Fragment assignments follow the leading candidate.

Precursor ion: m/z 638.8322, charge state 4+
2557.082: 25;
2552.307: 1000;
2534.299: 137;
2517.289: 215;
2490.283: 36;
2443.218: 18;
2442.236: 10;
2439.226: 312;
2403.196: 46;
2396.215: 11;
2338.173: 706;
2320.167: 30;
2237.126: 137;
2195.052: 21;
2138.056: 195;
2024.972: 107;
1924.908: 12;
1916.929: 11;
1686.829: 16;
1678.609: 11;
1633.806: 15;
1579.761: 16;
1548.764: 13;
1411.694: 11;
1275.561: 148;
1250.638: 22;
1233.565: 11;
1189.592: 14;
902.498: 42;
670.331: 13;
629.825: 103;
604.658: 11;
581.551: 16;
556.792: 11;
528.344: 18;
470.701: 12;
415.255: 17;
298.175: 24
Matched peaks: y8 at 902.498 | y12 at 1411.694 | y13 at 1548.764 | y17 at 2024.972 | y18 at 2138.056 | y19 at 2237.126 | y20 at 2338.173 | y21 at 2439.226 | b4 at 415.255 | b5 at 528.344 | b13 at 1579.761 | y20-H2O at 2320.167 | b3-H2O at 298.175 | precursor at 2552.307
Possible peptides: {"LTTVLTTHHHWDHAGGNEK[+58.0055]LVK": "30%", "another sequence or form": "70%"}
Observed mass: 2551.300 Da

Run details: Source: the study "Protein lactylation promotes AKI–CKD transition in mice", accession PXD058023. The sample was prepared from Mus musculus. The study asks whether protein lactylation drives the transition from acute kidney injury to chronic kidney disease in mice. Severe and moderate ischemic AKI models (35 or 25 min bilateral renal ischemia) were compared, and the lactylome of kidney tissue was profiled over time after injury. Experimental condition: material: kidney. The digesting enzyme was trypsin. The mass spectrometer used for acquisition was timsTOF Pro. Note that fragments of known charge are reported as if singly charged.